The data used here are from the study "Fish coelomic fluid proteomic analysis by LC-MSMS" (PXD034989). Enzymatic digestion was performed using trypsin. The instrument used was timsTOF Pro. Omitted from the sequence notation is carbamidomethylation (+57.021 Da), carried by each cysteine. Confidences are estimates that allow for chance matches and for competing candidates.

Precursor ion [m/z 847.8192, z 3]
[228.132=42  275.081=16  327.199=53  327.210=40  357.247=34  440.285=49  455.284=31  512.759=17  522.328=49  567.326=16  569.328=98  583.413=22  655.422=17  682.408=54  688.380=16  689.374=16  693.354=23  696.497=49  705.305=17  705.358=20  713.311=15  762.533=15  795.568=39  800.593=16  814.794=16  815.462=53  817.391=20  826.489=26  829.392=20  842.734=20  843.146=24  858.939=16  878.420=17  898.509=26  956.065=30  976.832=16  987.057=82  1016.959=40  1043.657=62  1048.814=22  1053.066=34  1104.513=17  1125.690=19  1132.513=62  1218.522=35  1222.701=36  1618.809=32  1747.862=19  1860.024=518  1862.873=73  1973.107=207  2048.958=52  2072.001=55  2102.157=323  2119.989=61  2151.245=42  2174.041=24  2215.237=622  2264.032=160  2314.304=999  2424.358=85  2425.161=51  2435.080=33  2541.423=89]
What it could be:
- VQVLELPYRGDDITM(ox)VLILPLK (confident, 99%)
Chemical formula: C117H197N27O33S
Monoisotopic mass: 2540.4288 Da
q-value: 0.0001
Neutral mass: 2540.436 Da
Order not shown by the fragments: P7-D12, T14-M15, P20-K22
Assigned peaks: 228.132: b2, 327.199: b3, 357.247: y3, 440.285: b4, 455.284: int VLEL, 522.328: y9++, 569.328: b5, 583.413: y5, 682.408: b6, 693.354: b12++, 696.497: y6, 795.568: y7, 814.794: y21+++, 987.057: y17++, 1043.657: y9, 1860.024: y16, 1973.107: y17, 2102.157: y18, 2151.245: y19-CH4SO, 2215.237: y19, 2314.304: y20, 2424.358: y21-H2O, 2541.423: precursor